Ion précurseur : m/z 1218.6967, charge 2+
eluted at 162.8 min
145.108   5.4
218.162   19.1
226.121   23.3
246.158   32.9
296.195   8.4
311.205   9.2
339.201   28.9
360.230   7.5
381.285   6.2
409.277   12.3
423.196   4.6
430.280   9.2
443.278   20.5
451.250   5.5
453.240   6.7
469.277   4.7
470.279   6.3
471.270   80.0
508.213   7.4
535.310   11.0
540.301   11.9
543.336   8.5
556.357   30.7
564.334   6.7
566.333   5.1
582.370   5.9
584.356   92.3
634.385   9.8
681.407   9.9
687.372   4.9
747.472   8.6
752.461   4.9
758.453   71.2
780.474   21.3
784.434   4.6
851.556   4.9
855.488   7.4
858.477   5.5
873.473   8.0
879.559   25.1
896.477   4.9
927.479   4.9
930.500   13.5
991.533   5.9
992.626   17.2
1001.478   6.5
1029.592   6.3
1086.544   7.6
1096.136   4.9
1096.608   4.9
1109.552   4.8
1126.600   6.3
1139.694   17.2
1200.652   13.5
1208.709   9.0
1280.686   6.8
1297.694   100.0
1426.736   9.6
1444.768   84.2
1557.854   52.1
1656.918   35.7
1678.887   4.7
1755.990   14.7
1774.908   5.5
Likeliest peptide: [+144.1021]-TPQLPVVIFPGNVGDAGSLALAR
ID confidence: secure
Competing matches: none
Modifications: an iTRAQ 4-plex tag on the N-terminus | Formula: C108[13C]3H182N29[15N]O31 | Precursor mass error: +5.3 ppm | Matched intensity: 78% | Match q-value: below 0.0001 | Protein match: Four-carbon acid sugar kinase family protein (DN052_07855, A0A2W1K403) | Species: Acidithiobacillus ferrooxidans | Order not fixed by the main ion series: P2-Q3, G11-N12, A16-L19, A20-R23
Explained peaks: 145.108 whole tag, 218.162 a1, 226.121 internal PQ, 246.158 b1, 360.230 internal VIF, 430.280 y4, 443.278 a3, 471.270 b3, 556.357 a4, 566.333 b4-18, 584.356 b4, 681.407 b5, 758.453 y8, 780.474 b6, 851.556 a7, 855.488 y9-18, 873.473 y9, 879.559 b7, 930.500 y10, 992.626 b8, 1029.592 y11, 1096.136 y22^2, 1126.600 y12-17, 1139.694 b9, 1200.652 y13, 1280.686 y14-17, 1297.694 y14, 1426.736 y15-18, 1444.768 y15, 1557.854 y16, 1656.918 y17, 1755.990 y18

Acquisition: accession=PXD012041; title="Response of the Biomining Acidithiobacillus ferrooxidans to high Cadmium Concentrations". This sample is of Acidithiobacillus ferrooxidans ATCC 53993 origin. Recorded for this sample: strain: ATCC 53993; material: cells; itraq mix: control (114), adapted to 100 mM CdSO4 (115), 60 min shock in 75 mM CdSO4 (116). Digestion was done with trypsin. Instrument used: TripleTOF 5600.